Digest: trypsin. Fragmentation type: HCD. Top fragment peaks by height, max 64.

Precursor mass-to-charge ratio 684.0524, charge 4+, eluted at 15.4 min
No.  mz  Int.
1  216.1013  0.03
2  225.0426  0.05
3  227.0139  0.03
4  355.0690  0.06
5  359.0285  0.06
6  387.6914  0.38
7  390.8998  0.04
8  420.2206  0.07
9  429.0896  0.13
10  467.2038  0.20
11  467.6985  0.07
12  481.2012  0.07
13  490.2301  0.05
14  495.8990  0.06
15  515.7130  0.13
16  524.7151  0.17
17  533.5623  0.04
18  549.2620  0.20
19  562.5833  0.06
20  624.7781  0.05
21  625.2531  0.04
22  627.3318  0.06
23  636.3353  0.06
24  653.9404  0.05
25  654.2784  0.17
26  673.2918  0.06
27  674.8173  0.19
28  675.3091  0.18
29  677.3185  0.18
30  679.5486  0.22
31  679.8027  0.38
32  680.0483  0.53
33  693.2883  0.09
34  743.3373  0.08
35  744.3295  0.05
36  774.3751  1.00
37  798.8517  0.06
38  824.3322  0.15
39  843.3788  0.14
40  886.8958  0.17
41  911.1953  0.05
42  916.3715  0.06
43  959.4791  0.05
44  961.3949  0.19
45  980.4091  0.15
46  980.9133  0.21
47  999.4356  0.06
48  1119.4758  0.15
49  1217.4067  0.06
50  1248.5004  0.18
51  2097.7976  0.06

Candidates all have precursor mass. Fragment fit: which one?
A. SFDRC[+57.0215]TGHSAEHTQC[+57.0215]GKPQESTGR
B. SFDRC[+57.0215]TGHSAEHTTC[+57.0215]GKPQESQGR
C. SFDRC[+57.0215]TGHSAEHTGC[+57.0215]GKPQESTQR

It is A, SFDRC[+57.0215]TGHSAEHTQC[+57.0215]GKPQESTGR.

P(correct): 0.99
Fragment annotation:
y7++: 387.6914
y4: 420.2206
b8++: 481.2012
y13+++: 495.8990
b9-H2O++: 515.7130
b9++: 524.7151
y5: 549.2620
y15+++: 562.5833
b17+++: 653.9404
y12++: 674.8173
y6: 677.3185
precursor-H2O++++: 679.5486
precursor-NH3++++: 679.8027
precursor-NH3++++ iso1: 680.0483
b12++: 693.2883
y13++: 743.3373
y7: 774.3751
y14-H2O++: 798.8517
b7: 824.3322
y15++: 843.3788
y16++: 886.8958
b16++: 916.3715
y9: 959.4791
b8: 961.3949
b17++: 980.4091
b17++ iso1: 980.9133
b10: 1119.4758
b11: 1248.5004